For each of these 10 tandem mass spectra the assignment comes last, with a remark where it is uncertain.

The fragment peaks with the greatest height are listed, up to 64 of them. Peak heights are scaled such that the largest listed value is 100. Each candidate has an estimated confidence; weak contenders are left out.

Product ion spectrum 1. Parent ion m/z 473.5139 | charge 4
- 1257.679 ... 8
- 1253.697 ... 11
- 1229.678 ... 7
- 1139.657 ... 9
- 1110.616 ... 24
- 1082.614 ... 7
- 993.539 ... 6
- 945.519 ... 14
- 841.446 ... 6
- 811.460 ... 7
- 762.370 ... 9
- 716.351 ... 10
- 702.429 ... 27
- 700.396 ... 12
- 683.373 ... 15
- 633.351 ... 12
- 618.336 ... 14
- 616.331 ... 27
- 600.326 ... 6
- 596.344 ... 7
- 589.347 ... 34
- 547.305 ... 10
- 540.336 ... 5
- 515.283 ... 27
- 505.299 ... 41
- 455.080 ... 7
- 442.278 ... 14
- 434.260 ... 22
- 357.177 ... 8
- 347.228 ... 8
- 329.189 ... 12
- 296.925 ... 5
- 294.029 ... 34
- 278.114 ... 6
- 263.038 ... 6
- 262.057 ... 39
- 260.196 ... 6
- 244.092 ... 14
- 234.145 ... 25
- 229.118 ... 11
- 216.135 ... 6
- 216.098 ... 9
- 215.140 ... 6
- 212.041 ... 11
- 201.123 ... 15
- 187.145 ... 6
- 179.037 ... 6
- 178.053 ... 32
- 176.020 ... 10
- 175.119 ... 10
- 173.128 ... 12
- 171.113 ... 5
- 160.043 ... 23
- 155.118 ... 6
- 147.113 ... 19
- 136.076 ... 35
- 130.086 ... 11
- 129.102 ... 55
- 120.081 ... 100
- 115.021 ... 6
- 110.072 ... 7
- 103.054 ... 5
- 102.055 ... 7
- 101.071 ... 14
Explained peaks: 120.08 (imm. F), 129.10 (y1-H2O), 505.30 (y5), 515.28 (b5), 616.33 (y6-NH3), 234.15 (y2), 1110.62 (b11), 434.26 (y4), 147.11 (y1), 683.37 (b7), 945.52 (prec++), 101.07 (imm. Q), 633.35 (y6), 130.09 (y1-NH3), 347.23 (y3), 1257.68 (b12), 596.34 (internal PAKVEA), 1082.61 (a11), 102.06 (imm. E), 811.46 (b8), 216.14 (y2-H2O)
Likeliest peptide: KISADPAKVEAFQASLSK picked at isotope +1 [0.99]
Share of listed intensity explained: 46% | Protein match: Phosphoglycerate kinase 2 (Pgk2, P09041) | Position in protein: 139-156 | Measured neutral mass: 1890.026 Da (M+1 peak)

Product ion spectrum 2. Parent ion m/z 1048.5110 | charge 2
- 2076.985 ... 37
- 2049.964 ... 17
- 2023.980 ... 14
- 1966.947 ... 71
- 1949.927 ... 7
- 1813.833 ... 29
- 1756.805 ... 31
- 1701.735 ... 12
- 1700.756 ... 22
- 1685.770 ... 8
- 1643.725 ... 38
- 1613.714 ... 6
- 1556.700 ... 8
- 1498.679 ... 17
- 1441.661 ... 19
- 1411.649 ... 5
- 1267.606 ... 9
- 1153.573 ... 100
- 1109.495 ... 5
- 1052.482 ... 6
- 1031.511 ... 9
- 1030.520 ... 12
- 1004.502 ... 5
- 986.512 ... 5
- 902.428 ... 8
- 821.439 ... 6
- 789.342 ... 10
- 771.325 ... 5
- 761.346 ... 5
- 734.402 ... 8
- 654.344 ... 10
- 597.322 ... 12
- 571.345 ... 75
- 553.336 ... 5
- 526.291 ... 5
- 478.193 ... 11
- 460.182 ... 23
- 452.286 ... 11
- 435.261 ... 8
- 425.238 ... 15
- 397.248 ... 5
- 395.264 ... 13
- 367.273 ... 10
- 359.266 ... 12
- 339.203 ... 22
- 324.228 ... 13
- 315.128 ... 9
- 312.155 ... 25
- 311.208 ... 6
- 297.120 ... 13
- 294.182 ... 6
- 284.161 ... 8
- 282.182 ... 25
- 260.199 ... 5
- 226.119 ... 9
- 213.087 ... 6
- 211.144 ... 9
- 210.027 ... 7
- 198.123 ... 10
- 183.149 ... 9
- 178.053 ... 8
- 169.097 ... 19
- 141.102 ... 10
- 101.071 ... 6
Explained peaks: 282.18 (b3), 169.10 (b2), 395.26 (b4), 597.32 (b6), 1701.74 (y16), 141.10 (a2), 367.27 (a4), 101.07 (imm. Q)
Likeliest peptide: APILSDSSC(+57.02)KSAYPGQITSN [0.35]
Measured neutral mass: 2095.007 Da

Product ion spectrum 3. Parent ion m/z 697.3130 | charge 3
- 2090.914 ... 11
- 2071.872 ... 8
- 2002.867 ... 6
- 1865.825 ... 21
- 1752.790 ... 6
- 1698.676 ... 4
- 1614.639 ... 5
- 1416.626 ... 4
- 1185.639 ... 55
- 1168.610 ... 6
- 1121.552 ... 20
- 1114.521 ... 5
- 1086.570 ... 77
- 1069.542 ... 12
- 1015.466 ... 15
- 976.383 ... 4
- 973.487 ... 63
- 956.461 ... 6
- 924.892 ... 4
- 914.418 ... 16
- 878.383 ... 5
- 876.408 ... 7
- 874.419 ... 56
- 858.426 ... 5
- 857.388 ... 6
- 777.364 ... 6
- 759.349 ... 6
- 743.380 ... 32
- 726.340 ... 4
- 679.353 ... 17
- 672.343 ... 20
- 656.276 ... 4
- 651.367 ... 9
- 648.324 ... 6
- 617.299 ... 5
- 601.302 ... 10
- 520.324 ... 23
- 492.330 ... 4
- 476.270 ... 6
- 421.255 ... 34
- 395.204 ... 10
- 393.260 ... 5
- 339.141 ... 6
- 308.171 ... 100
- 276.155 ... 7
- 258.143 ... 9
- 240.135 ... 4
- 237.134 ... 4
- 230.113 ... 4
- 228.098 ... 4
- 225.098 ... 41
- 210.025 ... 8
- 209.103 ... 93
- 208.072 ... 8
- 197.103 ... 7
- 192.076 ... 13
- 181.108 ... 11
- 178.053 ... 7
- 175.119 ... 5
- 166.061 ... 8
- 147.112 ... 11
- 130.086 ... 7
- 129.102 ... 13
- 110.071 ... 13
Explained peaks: 225.10 (b2), 1865.83 (y16), 914.42 (y8), 1015.47 (y9), 129.10 (y1-H2O), 110.07 (imm. H), 147.11 (y1), 258.14 (y2-H2O), 276.16 (y2), 130.09 (y1-NH3), 876.41 (y15++), 197.10 (a2), 648.32 (y6), 476.27 (y4), 339.14 (b3), 2002.87 (y17), 759.35 (y13++), 777.36 (y7), 1114.52 (y10), 1614.64 (b14), 1698.68 (b15-NH3), 656.28 (b6-H2O), 1416.63 (y12), 976.38 (b8), 924.89 (y16-NH3++)
Likeliest peptide: SHNSFTC(+71.04)QVTHEGDTVEK [0.75]
Measured neutral mass: 2088.917 Da

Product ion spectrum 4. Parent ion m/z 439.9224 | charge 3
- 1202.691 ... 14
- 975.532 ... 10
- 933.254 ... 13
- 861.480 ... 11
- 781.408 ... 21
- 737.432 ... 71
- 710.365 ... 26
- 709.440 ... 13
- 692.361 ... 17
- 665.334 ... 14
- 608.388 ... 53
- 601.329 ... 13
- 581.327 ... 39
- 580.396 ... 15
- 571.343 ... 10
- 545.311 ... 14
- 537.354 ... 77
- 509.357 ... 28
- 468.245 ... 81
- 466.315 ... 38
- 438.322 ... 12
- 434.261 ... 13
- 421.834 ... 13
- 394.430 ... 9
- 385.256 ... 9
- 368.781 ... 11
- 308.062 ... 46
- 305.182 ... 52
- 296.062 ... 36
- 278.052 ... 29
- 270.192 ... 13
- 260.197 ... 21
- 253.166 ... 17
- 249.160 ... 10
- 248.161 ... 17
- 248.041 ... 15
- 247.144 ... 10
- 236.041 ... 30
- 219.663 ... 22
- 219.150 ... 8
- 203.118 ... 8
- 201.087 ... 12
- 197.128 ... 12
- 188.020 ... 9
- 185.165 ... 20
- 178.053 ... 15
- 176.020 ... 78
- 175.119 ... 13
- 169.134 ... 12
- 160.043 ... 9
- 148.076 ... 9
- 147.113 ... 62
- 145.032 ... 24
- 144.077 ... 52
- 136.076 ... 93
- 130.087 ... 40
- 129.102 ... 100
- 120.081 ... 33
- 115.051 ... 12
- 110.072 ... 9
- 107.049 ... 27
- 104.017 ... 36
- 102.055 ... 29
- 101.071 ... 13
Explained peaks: none made
Likeliest peptide: unassigned
Measured neutral mass: 1316.745 Da

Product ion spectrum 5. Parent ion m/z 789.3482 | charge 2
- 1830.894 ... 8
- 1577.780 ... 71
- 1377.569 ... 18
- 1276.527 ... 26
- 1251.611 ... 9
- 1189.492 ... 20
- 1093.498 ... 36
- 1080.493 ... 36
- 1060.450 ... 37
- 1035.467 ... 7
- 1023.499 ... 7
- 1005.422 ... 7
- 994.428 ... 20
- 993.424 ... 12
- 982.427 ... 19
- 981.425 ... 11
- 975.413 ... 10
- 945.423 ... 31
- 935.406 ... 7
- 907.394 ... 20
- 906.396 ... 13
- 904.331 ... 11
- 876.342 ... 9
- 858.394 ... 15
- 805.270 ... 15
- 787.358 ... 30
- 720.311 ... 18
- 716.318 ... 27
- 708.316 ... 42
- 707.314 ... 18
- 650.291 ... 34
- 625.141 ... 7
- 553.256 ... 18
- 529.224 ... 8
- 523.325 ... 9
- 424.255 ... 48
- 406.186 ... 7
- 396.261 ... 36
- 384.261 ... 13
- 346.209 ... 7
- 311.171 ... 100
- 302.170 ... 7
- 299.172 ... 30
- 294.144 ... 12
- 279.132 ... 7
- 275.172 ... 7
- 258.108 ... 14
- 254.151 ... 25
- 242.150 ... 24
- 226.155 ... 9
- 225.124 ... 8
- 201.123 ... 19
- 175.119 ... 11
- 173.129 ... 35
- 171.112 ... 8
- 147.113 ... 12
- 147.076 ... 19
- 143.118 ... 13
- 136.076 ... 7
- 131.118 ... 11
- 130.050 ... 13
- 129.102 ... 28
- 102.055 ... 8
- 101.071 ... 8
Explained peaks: 1060.45 (y9), 173.13 (a2), 945.42 (y8), 787.36 (y6), 716.32 (y5), 1276.53 (y11), 1189.49 (y10), 201.12 (b2), 1377.57 (y12), 553.26 (y4), 720.31 (b7), 858.39 (y7), 175.12 (y1), 102.06 (imm. E), 302.17 (b3), 136.08 (imm. Y), 406.19 (y3)
Likeliest peptide: SLTSEDSAAYFC(+57.02)AR [0.75]
Measured neutral mass: 1576.682 Da

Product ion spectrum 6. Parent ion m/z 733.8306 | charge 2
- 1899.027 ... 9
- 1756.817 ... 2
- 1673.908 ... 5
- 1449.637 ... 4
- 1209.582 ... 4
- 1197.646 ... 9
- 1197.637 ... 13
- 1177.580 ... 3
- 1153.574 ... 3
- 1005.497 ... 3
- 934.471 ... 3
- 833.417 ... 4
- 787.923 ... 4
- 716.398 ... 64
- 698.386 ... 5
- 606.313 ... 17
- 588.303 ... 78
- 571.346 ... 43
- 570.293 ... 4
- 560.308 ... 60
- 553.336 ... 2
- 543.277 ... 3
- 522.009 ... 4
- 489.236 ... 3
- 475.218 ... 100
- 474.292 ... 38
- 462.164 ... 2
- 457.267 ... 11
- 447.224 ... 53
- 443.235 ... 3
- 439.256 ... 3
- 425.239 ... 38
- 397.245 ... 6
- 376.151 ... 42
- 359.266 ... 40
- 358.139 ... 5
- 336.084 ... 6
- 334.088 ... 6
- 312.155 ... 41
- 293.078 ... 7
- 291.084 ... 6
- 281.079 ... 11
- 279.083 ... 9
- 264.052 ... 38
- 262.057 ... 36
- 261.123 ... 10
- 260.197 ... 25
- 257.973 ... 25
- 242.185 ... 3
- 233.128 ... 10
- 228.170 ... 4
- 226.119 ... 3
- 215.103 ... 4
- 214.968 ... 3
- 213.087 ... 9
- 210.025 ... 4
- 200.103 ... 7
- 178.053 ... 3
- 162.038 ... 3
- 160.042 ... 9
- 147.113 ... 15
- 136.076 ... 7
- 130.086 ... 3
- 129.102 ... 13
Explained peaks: 147.11 (y1), 129.10 (y1-H2O), 136.08 (imm. Y), 833.42 (y7), 228.17 (y2-H2O), 1005.50 (y9), 130.09 (y1-NH3), 934.47 (y8), 462.16 (b4)
Likeliest peptide: SD(-18.01)NYATHYAESVK [0.20] or S(-18.01)DNYATHYAESVK [0.10]
Measured neutral mass: 1465.647 Da

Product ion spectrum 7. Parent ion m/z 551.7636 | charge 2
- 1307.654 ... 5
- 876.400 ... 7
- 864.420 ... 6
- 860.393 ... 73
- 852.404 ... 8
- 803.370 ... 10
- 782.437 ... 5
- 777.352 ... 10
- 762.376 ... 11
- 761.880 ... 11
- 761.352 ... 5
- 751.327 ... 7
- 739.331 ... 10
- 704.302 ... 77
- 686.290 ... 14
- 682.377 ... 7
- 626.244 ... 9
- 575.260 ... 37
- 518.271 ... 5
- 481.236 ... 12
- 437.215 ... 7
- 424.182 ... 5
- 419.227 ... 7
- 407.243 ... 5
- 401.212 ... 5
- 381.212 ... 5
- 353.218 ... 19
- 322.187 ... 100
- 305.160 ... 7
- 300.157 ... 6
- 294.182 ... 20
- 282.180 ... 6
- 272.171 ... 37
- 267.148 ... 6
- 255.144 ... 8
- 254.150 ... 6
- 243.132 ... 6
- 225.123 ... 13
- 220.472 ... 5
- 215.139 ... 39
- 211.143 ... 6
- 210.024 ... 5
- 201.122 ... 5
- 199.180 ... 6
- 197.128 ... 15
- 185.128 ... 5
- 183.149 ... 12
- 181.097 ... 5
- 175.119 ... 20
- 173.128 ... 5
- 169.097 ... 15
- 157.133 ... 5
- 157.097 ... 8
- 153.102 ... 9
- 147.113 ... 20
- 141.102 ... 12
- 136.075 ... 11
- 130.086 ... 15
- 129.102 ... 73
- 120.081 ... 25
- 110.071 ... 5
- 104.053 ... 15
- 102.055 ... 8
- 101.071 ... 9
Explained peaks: 704.30 (y5), 860.39 (y7), 215.14 (a2), 272.17 (y2), 575.26 (y4), 175.12 (y1), 686.29 (y5-H2O), 225.12 (b2-H2O), 803.37 (y6), 102.06 (a1), 255.14 (y2-NH3), 243.13 (b2), 300.16 (b3), 381.21 (b4-H2O), 401.21 (y3)
Likeliest peptide: ELGVEC(+71.04)EPR [0.90]
Share of listed intensity explained: 37% | Measured neutral mass: 1101.513 Da

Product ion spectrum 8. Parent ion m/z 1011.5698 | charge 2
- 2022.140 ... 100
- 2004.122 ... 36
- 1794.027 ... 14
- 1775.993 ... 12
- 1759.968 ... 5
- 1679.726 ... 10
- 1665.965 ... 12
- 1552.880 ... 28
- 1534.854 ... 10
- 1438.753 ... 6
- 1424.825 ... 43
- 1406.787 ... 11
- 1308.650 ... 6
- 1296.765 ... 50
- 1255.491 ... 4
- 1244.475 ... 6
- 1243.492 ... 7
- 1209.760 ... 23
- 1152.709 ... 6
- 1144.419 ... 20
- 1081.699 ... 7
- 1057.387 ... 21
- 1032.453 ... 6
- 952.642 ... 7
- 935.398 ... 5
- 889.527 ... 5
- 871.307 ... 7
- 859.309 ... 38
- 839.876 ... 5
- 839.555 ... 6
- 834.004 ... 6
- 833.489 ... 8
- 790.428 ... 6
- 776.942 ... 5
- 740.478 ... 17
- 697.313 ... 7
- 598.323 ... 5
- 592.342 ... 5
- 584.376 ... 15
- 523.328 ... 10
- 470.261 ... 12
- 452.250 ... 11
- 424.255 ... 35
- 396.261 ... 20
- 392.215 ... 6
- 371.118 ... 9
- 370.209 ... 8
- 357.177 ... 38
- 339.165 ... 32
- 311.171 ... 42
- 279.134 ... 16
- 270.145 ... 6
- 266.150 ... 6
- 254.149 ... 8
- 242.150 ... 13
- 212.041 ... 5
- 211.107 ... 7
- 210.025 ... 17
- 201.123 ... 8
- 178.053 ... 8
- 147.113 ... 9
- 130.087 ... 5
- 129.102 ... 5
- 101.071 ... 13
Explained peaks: 2022.14 (prec), 1296.77 (y13), 1424.83 (y14), 357.18 (b3), 339.17 (b3-H2O), 1552.88 (y15), 740.48 (y7), 584.38 (y6), 1794.03 (y17), 101.07 (imm. Q), 242.15 (internal QL), 470.26 (b4), 1665.97 (y16), 452.25 (b4-H2O), 147.11 (y1), 370.21 (internal QLQ), 833.49 (y16++), 201.12 (a2), 211.11 (b2-H2O), 1152.71 (y11), 839.56 (y8), 1438.75 (b13), 129.10 (y1-H2O), 130.09 (y1-NH3), 776.94 (y15++), 598.32 (b5)
Likeliest peptide: EVQLQQSGAELVRPGALVK [0.99]
Share of listed intensity explained: 51% | Protein match: H4a-3 coding region (A0N8M6) | Position in protein: 20-38 | Measured neutral mass: 2021.125 Da

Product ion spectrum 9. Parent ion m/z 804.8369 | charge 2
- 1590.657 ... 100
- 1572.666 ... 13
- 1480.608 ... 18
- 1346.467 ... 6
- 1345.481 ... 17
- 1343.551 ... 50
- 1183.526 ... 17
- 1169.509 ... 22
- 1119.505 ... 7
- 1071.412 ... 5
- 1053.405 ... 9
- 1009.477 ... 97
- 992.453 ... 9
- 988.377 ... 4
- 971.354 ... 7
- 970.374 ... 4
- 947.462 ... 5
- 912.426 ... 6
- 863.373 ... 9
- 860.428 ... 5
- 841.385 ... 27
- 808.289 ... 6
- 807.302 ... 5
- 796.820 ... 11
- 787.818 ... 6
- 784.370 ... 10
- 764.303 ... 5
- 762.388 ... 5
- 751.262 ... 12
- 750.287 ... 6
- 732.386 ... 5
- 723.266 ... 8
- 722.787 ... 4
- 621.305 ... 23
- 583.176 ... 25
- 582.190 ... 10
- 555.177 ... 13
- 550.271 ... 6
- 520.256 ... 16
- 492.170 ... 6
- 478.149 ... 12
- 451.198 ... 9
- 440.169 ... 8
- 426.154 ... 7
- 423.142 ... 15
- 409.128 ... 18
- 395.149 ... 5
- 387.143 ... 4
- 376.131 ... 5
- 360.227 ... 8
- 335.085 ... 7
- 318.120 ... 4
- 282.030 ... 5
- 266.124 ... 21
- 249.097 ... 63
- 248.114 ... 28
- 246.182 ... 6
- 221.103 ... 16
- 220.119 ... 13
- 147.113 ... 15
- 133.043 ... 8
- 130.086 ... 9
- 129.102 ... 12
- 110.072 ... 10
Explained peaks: 1009.48 (y9), 249.10 (b2-NH3), 1343.55 (y11), 248.11 (b2-H2O), 841.39 (y7), 583.18 (b4-NH3), 621.31 (y5), 1169.51 (y10), 266.12 (b2), 1480.61 (y12), 1345.48 (b11-H2O), 520.26 (y4), 423.14 (b3-NH3), 147.11 (y1), 129.10 (y1-H2O), 751.26 (b6-NH3), 110.07 (imm. H), 784.37 (y6), 582.19 (b4-H2O), 130.09 (y1-NH3), 992.45 (y9-NH3), 440.17 (b3), 133.04 (imm. C(cam)), 360.23 (y3), 723.27 (b12-NH3++), 335.09 (internal C(+71.04)C(+57.02)), 971.35 (b8-NH3), 1346.47 (b11-NH3), 750.29 (b6-H2O), 808.29 (b7-NH3), 246.18 (y2), 912.43 (y8), 807.30 (b7-H2O), 1071.41 (b9-H2O), 376.13 (b6-NH3++), 970.37 (b8-H2O), 722.79 (b12-H2O++), 988.38 (b8)
Likeliest peptide: QHC(+71.04)C(+57.02)PAGYTC(+57.02)NVK [0.90]
Share of listed intensity explained: 66% | Protein match: Progranulin (Grn, P28798) | Position in protein: 477-489 | Measured neutral mass: 1607.659 Da

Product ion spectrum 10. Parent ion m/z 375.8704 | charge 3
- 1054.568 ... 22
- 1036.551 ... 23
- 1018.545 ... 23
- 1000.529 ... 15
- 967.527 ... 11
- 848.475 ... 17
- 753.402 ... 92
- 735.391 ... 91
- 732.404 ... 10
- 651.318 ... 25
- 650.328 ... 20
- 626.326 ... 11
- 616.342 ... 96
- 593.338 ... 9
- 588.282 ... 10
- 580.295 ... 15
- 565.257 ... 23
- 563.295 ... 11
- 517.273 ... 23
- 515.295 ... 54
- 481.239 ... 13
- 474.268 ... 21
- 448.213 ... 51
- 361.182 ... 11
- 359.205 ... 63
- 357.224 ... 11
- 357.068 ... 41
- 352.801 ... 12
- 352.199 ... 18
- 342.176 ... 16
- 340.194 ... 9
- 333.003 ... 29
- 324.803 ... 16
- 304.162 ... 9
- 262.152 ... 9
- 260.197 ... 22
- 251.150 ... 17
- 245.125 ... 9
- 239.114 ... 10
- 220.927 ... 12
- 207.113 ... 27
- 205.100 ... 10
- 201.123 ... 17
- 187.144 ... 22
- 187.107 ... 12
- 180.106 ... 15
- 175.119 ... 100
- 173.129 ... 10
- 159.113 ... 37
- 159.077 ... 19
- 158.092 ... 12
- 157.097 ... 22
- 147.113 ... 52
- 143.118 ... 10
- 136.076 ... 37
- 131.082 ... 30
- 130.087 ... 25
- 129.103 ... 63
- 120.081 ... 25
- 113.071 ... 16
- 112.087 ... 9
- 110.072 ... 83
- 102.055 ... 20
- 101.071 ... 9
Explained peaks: 175.12 (y1), 616.34 (y6), 753.40 (y7), 735.39 (y7-H2O), 110.07 (imm. H), 129.10 (internal GV-CO), 359.21 (y3), 515.30 (y5), 131.08 (a2), 1036.55 (y10-H2O), 157.10 (internal GV), 1054.57 (y10), 650.33 (b7-H2O), 159.08 (b2), 352.20 (internal TLH), 848.48 (y8-H2O), 251.15 (internal LH), 342.18 (y3-NH3), 180.11 (y3++), 158.09 (y1-NH3), 967.53 (y9), 239.11 (internal HT), 262.15 (y2), 112.09 (imm. R-NH3), 245.13 (y2-NH3)
Likeliest peptide: ASTLHTGVPSR [0.75]
Measured neutral mass: 1124.589 Da

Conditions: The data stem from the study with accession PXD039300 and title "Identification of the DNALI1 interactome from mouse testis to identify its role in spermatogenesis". The sample derives from Mus musculus. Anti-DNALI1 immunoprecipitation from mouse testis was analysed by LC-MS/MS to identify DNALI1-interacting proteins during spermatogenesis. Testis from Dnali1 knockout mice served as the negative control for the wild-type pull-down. Enzymatic digestion was performed using trypsin. Processing: isotope clusters collapsed and converted to charge 1; other peaks left as measured.